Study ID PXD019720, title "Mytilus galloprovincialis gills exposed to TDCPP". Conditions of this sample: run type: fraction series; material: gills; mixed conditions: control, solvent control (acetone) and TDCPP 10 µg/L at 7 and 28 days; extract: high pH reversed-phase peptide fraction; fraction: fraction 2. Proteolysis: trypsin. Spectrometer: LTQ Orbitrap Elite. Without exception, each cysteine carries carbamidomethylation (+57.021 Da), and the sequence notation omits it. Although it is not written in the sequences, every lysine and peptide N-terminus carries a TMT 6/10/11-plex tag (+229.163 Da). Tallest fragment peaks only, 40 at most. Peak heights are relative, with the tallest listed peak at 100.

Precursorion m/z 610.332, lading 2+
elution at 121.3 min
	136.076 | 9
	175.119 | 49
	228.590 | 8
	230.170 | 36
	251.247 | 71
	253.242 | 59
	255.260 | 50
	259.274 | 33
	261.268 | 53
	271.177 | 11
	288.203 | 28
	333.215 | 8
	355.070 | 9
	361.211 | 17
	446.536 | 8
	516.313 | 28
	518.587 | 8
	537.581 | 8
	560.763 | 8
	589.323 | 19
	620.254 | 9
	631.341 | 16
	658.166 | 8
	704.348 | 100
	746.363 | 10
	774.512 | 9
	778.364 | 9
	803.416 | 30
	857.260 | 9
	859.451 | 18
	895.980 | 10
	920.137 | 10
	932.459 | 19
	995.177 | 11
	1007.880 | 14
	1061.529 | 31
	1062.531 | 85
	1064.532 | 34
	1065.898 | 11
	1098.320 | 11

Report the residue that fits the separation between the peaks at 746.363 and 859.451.
The difference is 113.088, which corresponds to leucine or isoleucine (L/I), residue mass 113.084.

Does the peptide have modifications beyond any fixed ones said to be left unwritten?
Yep: deamidation on N3.

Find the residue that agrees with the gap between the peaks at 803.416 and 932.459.
The step is 129.043; glutamate (E) has residue mass 129.043 and matches it.

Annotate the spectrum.
704.348 b4 | 175.119 y1 | 230.170 whole tag | 803.416 b5 | 288.203 y2 | 516.313 y4 | 589.323 b3 | 932.459 b6 | 859.451 y7 | 361.211 b1 | 631.341 y5 | 271.177 y2-NH3 | 746.363 y6 | 333.215 a1

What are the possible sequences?
MLN[Deamidated]DVEIR (99%)

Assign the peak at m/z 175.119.
m/z 175.119: y1, the last residue (R), charge 1+.

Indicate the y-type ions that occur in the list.
y1, y2, y4, y5, y6 and y7.